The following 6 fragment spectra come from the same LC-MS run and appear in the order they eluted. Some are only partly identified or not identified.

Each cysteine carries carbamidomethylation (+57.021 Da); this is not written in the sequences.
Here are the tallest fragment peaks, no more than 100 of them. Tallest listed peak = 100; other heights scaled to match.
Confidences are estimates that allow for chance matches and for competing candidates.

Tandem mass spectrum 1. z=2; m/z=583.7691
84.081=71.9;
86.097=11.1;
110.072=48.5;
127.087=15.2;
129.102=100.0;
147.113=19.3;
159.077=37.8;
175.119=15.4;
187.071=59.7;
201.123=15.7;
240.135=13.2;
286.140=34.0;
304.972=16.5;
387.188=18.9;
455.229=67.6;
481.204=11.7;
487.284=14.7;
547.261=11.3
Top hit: no reliable match
Precursor neutral mass: 1165.524 Da

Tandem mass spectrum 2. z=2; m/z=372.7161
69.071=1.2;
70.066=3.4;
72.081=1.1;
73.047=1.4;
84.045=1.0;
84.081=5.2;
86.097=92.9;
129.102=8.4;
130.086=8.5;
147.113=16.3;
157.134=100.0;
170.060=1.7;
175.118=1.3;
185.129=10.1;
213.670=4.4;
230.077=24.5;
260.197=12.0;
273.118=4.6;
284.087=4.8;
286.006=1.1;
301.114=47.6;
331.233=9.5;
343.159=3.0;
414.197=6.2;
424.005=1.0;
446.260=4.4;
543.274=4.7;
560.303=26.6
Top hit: LANDALK
Chance of being right: 0.90
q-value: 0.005; Organism: Dreissena polymorpha; Precursor neutral mass: 743.418 Da
Fragment annotation:
- 147.113: y1 +K
- 260.197: y2 +L
- 331.233: y3 +A
- 446.260: y4 +D
- 560.303: y5 +N
- 185.129: b2 +LA
- 414.197: b4 +ND
- 129.102: y1-H2O
- 130.086: y1-NH3
- 543.274: y5-NH3
- 157.134: a2
- 230.077: int(ND)
- 301.114: int(AND)
- 84.081: Imm-K-NH3
- 86.097: Imm-L/I

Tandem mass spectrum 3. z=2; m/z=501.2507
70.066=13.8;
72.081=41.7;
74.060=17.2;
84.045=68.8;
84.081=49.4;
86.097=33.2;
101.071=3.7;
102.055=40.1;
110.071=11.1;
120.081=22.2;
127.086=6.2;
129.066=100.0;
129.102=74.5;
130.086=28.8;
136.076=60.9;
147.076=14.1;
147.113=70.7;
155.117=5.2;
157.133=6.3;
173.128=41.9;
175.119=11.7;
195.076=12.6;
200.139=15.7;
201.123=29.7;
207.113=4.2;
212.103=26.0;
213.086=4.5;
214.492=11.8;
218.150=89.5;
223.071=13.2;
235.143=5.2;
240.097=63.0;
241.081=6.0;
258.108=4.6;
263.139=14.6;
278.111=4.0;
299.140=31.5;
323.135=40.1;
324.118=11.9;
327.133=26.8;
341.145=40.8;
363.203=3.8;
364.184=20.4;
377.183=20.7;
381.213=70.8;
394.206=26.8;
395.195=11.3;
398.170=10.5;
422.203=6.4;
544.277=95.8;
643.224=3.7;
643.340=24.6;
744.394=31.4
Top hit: EQTVYYAK
Chance of being right: 0.98
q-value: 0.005; Organism: Dreissena polymorpha; Precursor neutral mass: 1000.487 Da
Fragment annotation:
- 147.113: y1 +K
- 218.150: y2 +A
- 381.213: y3 +Y
- 544.277: y4 +Y
- 643.340: y5 +V
- 744.394: y6 +T
- 258.108: b2 +EQ
- 129.102: y1-H2O
- 130.086: y1-NH3
- 200.139: y2-H2O
- 201.123: y2-NH3
- 363.203: y3-H2O
- 364.184: y3-NH3
- 240.097: b2-H2O
- 241.081: b2-NH3
- 341.145: b3-H2O
- 102.055: a1
- 235.143: int(VY-CO)
- 263.139: int(VY)
- 299.140: int(YY-CO)
- 327.133: int(YY)
- 398.170: int(YYA)
- 72.081: Imm-V
- 74.060: Imm-T
- 84.045: Imm-E-H2O
- 84.081: Imm-K-NH3
- 101.071: Imm-Q
- 136.076: Imm-Y

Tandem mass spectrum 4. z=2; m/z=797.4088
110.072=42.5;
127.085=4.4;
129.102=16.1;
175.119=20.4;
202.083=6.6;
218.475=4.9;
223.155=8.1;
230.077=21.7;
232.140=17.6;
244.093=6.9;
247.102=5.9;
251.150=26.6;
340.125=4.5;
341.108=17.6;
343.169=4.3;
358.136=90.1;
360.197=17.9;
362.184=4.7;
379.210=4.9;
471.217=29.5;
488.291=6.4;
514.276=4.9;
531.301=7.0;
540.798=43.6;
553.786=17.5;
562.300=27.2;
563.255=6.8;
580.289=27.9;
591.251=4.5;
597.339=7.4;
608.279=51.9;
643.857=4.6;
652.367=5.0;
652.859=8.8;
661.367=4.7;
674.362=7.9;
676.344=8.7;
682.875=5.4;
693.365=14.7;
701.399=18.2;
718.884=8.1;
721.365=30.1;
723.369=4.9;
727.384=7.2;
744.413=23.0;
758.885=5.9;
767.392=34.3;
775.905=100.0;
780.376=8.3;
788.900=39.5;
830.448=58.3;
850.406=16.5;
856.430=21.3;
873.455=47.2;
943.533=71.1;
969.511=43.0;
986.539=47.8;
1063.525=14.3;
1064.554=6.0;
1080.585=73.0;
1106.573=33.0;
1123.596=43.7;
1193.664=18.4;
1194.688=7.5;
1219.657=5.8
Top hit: no confident match
Precursor neutral mass: 1592.803 Da

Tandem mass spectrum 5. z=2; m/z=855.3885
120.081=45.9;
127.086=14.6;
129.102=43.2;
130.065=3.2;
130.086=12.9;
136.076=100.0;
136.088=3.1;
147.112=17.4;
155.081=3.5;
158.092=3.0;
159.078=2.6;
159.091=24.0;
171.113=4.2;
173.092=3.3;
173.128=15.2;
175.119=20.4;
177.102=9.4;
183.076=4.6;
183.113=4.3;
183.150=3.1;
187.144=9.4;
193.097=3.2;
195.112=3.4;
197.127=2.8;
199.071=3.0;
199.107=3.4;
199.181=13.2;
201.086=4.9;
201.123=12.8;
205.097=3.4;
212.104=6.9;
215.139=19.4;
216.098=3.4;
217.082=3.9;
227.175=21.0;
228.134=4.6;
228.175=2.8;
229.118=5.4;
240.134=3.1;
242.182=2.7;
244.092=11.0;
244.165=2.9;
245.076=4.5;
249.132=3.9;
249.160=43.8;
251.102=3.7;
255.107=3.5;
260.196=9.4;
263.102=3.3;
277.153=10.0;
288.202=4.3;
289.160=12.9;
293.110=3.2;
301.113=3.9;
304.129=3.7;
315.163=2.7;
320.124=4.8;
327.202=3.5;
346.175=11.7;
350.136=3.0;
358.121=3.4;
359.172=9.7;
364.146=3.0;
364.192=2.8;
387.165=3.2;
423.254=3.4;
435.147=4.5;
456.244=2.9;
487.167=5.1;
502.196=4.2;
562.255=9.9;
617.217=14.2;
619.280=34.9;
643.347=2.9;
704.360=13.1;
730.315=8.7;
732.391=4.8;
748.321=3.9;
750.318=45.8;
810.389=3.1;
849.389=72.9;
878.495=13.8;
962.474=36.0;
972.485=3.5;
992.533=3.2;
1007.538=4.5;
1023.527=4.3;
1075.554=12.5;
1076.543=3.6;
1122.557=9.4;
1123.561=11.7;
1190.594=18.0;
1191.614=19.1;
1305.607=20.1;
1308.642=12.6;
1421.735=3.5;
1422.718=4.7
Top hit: unidentified
Precursor neutral mass: 1708.762 Da

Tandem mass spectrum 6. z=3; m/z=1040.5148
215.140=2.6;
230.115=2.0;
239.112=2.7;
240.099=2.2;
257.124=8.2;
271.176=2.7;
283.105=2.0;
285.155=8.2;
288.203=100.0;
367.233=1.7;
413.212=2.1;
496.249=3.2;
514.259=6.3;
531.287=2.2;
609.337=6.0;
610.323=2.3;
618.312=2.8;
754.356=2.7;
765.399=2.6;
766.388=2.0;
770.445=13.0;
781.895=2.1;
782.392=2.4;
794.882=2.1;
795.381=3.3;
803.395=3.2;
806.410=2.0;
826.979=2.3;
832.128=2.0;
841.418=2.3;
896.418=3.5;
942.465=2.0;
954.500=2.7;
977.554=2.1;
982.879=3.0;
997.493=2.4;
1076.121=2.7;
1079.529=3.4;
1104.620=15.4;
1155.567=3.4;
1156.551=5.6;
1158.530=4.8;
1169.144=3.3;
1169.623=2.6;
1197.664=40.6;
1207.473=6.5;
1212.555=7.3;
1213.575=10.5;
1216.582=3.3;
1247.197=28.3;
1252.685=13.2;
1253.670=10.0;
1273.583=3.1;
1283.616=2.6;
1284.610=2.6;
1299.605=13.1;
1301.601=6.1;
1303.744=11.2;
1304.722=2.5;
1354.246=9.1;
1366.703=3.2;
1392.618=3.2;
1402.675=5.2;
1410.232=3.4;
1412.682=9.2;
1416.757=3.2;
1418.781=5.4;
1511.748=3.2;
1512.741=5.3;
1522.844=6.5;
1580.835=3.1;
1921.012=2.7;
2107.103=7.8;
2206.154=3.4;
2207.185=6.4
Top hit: none found
Precursor neutral mass: 3118.523 Da

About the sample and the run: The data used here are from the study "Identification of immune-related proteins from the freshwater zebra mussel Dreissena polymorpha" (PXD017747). Derived from Dreissena polymorpha. Cleavage enzyme: trypsin. Spectra from Q Exactive HF.